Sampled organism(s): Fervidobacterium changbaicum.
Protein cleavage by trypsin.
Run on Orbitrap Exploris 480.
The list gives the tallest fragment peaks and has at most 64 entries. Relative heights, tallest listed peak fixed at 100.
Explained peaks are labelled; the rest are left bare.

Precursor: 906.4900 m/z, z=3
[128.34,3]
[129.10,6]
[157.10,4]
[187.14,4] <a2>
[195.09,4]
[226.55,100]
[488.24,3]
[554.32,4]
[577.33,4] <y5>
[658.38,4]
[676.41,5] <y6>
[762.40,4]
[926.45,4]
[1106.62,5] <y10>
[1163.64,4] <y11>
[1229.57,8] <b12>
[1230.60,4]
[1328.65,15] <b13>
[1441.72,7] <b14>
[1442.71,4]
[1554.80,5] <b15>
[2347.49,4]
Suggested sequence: TIAYAIHADDTGVILGPSFVVKPSVF (fairly confident)
Modified residues: none; Mass error: +0.2 ppm; Share of listed intensity explained: 28%; Neutral mass: 2716.448 Da; Peptide ends: one end was not made by the enzyme